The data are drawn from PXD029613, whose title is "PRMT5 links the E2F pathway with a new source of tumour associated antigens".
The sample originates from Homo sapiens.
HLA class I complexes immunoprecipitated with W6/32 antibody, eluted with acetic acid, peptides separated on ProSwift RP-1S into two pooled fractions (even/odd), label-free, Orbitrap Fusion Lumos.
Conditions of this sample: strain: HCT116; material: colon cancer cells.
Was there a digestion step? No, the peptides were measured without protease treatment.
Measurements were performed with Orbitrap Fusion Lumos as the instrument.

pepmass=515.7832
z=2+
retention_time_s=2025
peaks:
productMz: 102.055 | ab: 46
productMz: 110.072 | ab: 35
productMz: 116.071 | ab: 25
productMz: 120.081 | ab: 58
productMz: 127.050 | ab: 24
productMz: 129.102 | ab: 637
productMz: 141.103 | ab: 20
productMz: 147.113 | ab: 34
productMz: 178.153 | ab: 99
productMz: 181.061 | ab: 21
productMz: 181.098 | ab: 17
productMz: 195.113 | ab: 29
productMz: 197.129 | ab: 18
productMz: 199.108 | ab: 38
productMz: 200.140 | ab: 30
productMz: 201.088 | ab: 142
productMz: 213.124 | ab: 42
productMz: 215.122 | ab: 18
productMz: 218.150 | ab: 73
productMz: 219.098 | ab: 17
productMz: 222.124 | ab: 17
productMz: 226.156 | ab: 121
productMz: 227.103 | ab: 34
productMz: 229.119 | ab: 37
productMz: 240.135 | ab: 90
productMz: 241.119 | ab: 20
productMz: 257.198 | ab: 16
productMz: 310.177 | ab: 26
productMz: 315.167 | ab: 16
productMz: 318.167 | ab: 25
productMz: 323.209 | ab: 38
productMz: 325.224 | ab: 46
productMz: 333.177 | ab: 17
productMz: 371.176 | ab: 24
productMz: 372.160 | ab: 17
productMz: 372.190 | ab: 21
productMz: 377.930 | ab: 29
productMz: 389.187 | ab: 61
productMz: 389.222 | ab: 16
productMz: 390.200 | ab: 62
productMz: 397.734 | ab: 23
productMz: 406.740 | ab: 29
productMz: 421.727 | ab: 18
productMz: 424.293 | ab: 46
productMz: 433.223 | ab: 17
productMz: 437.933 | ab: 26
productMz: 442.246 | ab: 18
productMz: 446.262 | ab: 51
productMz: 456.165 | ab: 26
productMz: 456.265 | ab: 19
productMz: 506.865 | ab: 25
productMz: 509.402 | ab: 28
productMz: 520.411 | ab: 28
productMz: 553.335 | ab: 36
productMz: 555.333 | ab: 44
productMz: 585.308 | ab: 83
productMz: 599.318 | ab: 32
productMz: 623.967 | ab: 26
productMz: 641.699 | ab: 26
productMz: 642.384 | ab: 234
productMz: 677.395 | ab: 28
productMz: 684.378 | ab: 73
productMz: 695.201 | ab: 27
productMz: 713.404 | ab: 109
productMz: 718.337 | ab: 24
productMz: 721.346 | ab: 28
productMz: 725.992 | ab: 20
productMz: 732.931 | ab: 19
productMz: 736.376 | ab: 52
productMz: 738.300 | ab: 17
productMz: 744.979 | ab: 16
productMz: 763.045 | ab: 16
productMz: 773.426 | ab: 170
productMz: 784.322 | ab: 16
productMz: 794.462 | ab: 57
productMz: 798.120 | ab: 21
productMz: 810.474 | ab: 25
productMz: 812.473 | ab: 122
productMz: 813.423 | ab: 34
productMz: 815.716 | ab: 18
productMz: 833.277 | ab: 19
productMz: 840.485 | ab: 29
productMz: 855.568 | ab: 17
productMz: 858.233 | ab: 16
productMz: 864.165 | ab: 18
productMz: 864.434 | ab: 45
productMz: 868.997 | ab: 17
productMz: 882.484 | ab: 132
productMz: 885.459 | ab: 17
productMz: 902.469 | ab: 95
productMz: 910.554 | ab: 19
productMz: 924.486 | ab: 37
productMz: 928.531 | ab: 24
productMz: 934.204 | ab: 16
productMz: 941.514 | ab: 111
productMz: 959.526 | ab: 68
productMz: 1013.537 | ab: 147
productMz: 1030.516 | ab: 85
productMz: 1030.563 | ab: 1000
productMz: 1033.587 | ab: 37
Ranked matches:
* KEMPVKVEA | very strong
Mods: none
Elemental formula: C45H79N11O14S
Theoretical neutral mass: 1029.5529 Da
Precursor mass error: -1.0 ppm
Share of listed intensity explained: 47%
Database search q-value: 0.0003
Organism: Homo sapiens
Observed mass: 1029.552 Da
Order taken from the database: P4-V5
Peaks accounted for: 1030.563 p, 642.384 y6, 773.426 y7, 201.088 y2-H2O, 812.473 b7, 941.514 b8, 713.404 b6, 902.469 y8, 240.135 b2-H2O, 585.308 b5, 389.187 b3, 794.462 b7-H2O, 446.262 y4, 325.224 int. PVK, 102.055 E immonium, 424.293 int. PVKV, 924.486 b8-NH3, 553.335 int. PVKVE, 406.740 b7(2+), 318.167 y3, 371.176 b3-H2O, 397.734 b7-H2O(2+), 241.119 b2-NH3, 456.265 int. MPVK, 215.122 y4-NH3(2+), 219.098 y2, 372.160 b3-NH3